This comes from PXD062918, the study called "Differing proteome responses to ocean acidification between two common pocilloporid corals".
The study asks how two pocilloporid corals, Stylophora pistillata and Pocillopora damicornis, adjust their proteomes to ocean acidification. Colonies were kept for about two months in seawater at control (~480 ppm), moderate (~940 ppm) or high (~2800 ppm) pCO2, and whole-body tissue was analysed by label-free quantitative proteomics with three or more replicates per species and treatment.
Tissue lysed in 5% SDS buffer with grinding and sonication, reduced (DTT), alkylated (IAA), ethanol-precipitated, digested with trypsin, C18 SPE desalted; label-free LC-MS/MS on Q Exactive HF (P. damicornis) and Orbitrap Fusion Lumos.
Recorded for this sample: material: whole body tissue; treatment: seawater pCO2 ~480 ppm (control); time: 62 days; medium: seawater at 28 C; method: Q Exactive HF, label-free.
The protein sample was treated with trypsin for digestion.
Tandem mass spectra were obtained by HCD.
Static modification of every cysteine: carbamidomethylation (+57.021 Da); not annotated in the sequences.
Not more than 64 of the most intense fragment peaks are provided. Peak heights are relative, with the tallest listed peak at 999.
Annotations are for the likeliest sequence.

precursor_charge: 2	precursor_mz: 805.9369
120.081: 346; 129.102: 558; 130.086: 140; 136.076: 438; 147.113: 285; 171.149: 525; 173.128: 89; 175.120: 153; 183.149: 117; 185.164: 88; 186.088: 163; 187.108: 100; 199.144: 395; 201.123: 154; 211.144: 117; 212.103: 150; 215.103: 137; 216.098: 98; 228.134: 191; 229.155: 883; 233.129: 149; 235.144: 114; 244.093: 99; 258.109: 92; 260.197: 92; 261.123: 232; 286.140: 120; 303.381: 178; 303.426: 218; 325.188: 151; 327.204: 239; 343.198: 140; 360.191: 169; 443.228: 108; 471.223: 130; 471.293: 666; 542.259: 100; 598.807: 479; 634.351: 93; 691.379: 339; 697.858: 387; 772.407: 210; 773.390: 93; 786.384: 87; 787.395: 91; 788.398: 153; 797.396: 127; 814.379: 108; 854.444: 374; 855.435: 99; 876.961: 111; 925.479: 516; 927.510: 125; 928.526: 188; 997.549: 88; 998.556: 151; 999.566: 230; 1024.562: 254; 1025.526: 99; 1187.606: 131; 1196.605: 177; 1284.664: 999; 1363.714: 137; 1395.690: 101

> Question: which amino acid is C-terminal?
Lysine, K.

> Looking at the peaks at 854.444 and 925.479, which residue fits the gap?
Gap of 71.035 observed, consistent with residue mass 71.037 for alanine (A).

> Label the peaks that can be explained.
147.113 = y1 +K, 260.197 = y2 +L, 471.293 = y4 +PN, 634.351 = y5 +Y, 691.379 = y6 +G, 854.444 = y7 +Y, 925.479 = y8 +A, 1187.606 = y10 +YV, 1284.664 = y11 +P, 199.144 = b2 +VV, 327.204 = b3 +Q, 129.102 = y1-H2O, 130.086 = y1-NH3, 1395.690 = y12-NH3, 171.149 = a2, 325.188 = VQP internal, 360.191 = PYV internal, 136.076 = imm Y

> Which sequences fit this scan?
VVQPYVAYGYPNLK
ID confidence: 0.99
Could also be: none found

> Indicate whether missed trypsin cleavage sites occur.
None.

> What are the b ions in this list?
b2 and b3.